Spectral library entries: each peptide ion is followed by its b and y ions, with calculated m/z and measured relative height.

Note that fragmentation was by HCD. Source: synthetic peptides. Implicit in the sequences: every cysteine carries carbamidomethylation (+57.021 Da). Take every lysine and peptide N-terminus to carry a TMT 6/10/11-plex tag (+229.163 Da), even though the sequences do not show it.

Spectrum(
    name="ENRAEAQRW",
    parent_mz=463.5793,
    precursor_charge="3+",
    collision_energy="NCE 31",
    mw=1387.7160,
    m_z=[205.097, 315.182, 350.701, 359.213, 415.222, 450.740, 473.256, 489.257, 514.770, 515.763, 560.294, 689.337, 760.374],
    intensity=[16, 39, 11, 68, 47, 34, 24, 29, 63, 100, 82, 53, 50],
    annotation=["y1", "b3++", "b4++", "b1", "b5++", "b6++", "b2", "y3", "b7++", "y8++", "y4", "y5", "y6"]
)

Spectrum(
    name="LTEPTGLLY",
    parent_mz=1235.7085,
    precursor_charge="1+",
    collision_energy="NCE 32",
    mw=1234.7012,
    m_z=[295.165, 343.254, 444.302, 573.345, 663.371, 670.397, 771.445, 792.414, 828.466, 941.551, 1054.635],
    intensity=[2, 23, 25, 100, 16, 8, 14, 1, 34, 50, 31],
    annotation=["y2", "b1", "b2", "b3", "y6", "b4", "b5", "y7", "b6", "b7", "b8"]
)

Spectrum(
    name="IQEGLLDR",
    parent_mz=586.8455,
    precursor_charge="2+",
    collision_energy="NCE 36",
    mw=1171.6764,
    m_z=[175.119, 290.146, 343.254, 403.230, 471.313, 573.336, 600.355, 657.377, 702.378, 770.461, 830.437, 883.545, 998.572],
    intensity=[100, 4, 21, 4, 18, 33, 18, 46, 10, 52, 30, 15, 59],
    annotation=["y1", "y2", "b1", "y3", "b2", "y5", "b3", "b4", "y6", "b5", "y7", "b6", "b7"]
)

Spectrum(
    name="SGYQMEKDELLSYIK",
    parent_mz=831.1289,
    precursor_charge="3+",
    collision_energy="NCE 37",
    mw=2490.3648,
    m_z=[317.202, 374.224, 376.276, 489.360, 537.287, 641.847, 652.423, 665.346, 699.360, 739.455, 763.882, 783.979, 796.386, 820.424, 848.500, 852.539, 876.966, 914.021, 920.482, 925.429, 965.623, 978.050, 1002.013, 1059.582, 1088.092, 1094.666, 1209.693],
    intensity=[11, 7, 100, 41, 10, 7, 13, 12, 46, 36, 34, 12, 6, 28, 7, 19, 27, 5, 18, 12, 10, 5, 9, 6, 5, 12, 7],
    annotation=["b1", "b2", "y1", "y2", "b3", "b7++", "y3", "b4", "b8++", "y4", "b9++", "y9++", "b5", "b10++", "y10++", "y5", "b11++", "y11++", "b12++", "b6", "y6", "y12++", "b13++", "y13++", "y14++", "y7", "y8"]
)